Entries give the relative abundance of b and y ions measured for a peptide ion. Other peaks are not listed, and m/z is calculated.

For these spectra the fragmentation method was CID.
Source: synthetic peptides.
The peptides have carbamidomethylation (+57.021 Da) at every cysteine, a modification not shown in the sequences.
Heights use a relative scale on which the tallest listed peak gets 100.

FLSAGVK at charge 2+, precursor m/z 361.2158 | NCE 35
[261.160, 32] <b2>
[303.203, 1] <y3>
[348.192, 1] <b3>
[374.240, 2] <y4>
[461.272, 100] <y5>
[574.356, 8] <y6>
[575.319, 3] <b6>

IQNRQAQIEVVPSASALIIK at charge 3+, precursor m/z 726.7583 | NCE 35
[450.282, 17] <y9 2+>
[476.770, 2] <b8 2+>
[499.816, 5] <y10 2+>
[512.294, 1] <b4>
[541.291, 16] <b9 2+>
[557.402, 2] <y5>
[590.825, 75] <b10 2+>
[613.871, 1] <y12 2+>
[640.353, 73] <b5>
[644.434, 4] <y6>
[670.413, 3] <y13 2+>
[688.886, 6] <b12 2+>
[711.390, 5] <b6>
[715.471, 7] <y7>
[802.503, 4] <y8>
[811.436, 3] <b15 2+>
[833.991, 3] <y16 2+>
[839.448, 3] <b7>
[899.556, 100] <y9>
[903.497, 5] <b17 2+>
[952.532, 3] <b8>
[960.039, 4] <b18 2+>
[969.063, 2] <y18 2+>
[998.624, 12] <y10>
[1016.581, 1] <b19 2+>
[1097.693, 4] <y11>
[1180.643, 2] <b10>
[1226.735, 2] <y12>
[1279.712, 6] <b11>

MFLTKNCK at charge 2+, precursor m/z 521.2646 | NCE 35
[275.144, 1] <y4 2+>
[279.116, 44] <b2>
[307.143, 5] <y2>
[325.668, 2] <y5 2+>
[382.210, 46] <y6 2+>
[392.200, 15] <b3>
[421.186, 22] <y3>
[448.212, 3] <b7 2+>
[455.744, 45] <y7 2+>
[493.248, 11] <b4>
[549.281, 19] <y4>
[621.343, 3] <b5>
[650.329, 69] <y5>
[735.386, 3] <b6>
[763.413, 100] <y6>
[895.416, 5] <b7>
[910.482, 16] <y7>

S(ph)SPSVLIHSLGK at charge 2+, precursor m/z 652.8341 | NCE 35
[204.134, 4] <y2>
[255.038, 1] <b2>
[317.218, 2] <y3>
[352.090, 1] <b3>
[404.250, 21] <y4>
[525.819, 100] <y10 2+>
[538.191, 2] <b5>
[541.309, 24] <y5>
[551.271, 1] <b10 2+>
[569.335, 48] <y11 2+>
[579.781, 5] <b11 2+>
[767.477, 41] <y7>
[866.546, 10] <y8>
[901.418, 7] <b8>
[953.578, 15] <y9>
[1050.631, 2] <y10>
[1101.534, 3] <b10>
[1158.555, 2] <b11>

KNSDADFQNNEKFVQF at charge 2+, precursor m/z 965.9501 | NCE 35
[294.145, 4] <y2>
[393.213, 3] <y3>
[445.204, 16] <b4>
[516.241, 6] <b5>
[540.282, 4] <y4>
[631.268, 46] <b6>
[632.265, 10] <b11 2+>
[650.820, 3] <y10 2+>
[668.377, 17] <y5>
[696.313, 4] <b12 2+>
[708.333, 1] <y11 2+>
[743.852, 8] <y12 2+>
[769.847, 19] <b13 2+>
[778.337, 18] <b7>
[797.419, 9] <y6>
[801.365, 7] <y13 2+>
[819.381, 77] <b14 2+>
[844.881, 3] <y14 2+>
[883.411, 100] <b15 2+>
[901.903, 4] <y15 2+>
[906.395, 21] <b8>
[911.462, 8] <y7>
[1020.438, 13] <b9>
[1025.505, 16] <y8>
[1134.481, 11] <b10>
[1153.564, 8] <y9>
[1263.524, 32] <b11>
[1300.632, 57] <y10>
[1391.619, 29] <b12>
[1415.659, 9] <y11>
[1486.696, 28] <y12>
[1538.687, 12] <b13>
[1601.723, 3] <y13>
[1637.755, 39] <b14>
[1688.755, 8] <y14>
[1802.798, 3] <y15>

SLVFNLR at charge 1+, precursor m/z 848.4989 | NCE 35
[288.203, 31] <y2>
[300.192, 49] <b3>
[402.246, 37] <y3>
[447.260, 27] <b4>
[549.314, 41] <y4>
[561.303, 25] <b5>
[648.383, 25] <y5>
[674.387, 100] <b6>
[761.467, 14] <y6>

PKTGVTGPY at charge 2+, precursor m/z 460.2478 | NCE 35
[182.081, 53] <y1>
[226.155, 33] <b2>
[242.150, 1] <b5 2+>
[279.134, 88] <y2>
[292.674, 3] <b6 2+>
[321.184, 1] <b7 2+>
[327.203, 10] <b3>
[336.155, 32] <y3>
[369.711, 28] <b8 2+>
[384.224, 25] <b4>
[411.721, 3] <y8 2+>
[437.203, 100] <y4>
[483.293, 47] <b5>
[536.271, 12] <y5>
[584.340, 34] <b6>
[593.293, 8] <y6>
[641.362, 39] <b7>
[694.341, 60] <y7>
[738.414, 65] <b8>
[822.436, 12] <y8>

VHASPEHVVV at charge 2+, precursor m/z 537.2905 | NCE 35
[217.155, 3] <y2>
[237.135, 14] <b2>
[308.172, 5] <b3>
[311.153, 4] <b6 2+>
[379.683, 16] <b7 2+>
[395.204, 3] <b4>
[419.227, 1] <y8 2+>
[429.217, 71] <b8 2+>
[453.282, 3] <y4>
[478.751, 100] <b9 2+>
[487.756, 14] <y9 2+>
[492.257, 26] <b5>
[621.299, 5] <b6>
[679.377, 3] <y6>
[758.358, 5] <b7>
[766.409, 6] <y7>
[837.446, 21] <y8>
[857.426, 8] <b8>
[956.495, 3] <b9>

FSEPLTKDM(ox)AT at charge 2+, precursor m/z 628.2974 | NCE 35
[235.108, 6] <b2>
[338.138, 2] <y3>
[364.150, 13] <b3>
[398.199, 1] <y7 2+>
[402.219, 1] <b7 2+>
[446.726, 24] <y8 2+>
[453.165, 2] <y4>
[459.732, 2] <b8 2+>
[461.203, 7] <b4>
[511.247, 20] <y9 2+>
[533.250, 14] <b9 2+>
[554.763, 31] <y10 2+>
[568.768, 74] <b10 2+>
[574.287, 17] <b5>
[581.260, 19] <y5>
[675.335, 8] <b6>
[682.308, 13] <y6>
[795.392, 7] <y7>
[803.430, 3] <b7>
[892.444, 100] <y8>
[918.457, 5] <b8>
[1021.487, 6] <y9>
[1065.492, 9] <b9>
[1108.519, 2] <y10>
[1136.529, 3] <b10>